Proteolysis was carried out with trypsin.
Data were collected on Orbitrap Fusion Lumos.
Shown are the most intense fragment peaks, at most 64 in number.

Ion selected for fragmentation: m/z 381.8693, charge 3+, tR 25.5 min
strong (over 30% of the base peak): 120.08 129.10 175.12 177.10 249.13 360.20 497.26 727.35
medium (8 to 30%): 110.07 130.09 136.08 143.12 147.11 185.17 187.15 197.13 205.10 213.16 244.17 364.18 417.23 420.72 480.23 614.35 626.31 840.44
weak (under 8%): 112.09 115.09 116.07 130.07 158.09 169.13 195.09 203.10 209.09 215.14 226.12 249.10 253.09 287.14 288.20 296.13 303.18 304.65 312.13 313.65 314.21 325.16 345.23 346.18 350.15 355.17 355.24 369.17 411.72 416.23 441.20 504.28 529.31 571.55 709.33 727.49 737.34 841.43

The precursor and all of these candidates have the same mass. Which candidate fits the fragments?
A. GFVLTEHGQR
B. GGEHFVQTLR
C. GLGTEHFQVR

Answer: A
Matched fragment ions of the b and y series: 13 for A, 2 for B and 1 for C.

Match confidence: very strong, 99%
Fragment ions: 110.07 is immonium H | 112.09 is immonium R-NH3 | 120.08 is immonium F | 158.09 is y1-NH3 | 175.12 is y1 | 177.10 is a2 | 185.17 is int(VL-CO) | 187.15 is int(LT-CO) | 195.09 is int(HG) | 197.13 is int(LT-H2O) | 205.10 is b2 | 213.16 is int(VL) | 215.14 is int(LT) | 249.13 is y4++ | 303.18 is y2 | 304.65 is y5-H2O++ | 313.65 is y5++ | 314.21 is int(VLT) | 355.17 is y6-H2O++ | 360.20 is y3 | 364.18 is y6++ | 411.72 is y7-H2O++ | 420.72 is y7++ | 480.23 is y4-NH3 | 497.26 is y4 | 626.31 is y5 | 709.33 is y6-H2O | 727.35 is y6 | 840.44 is y7 | 841.43 is b8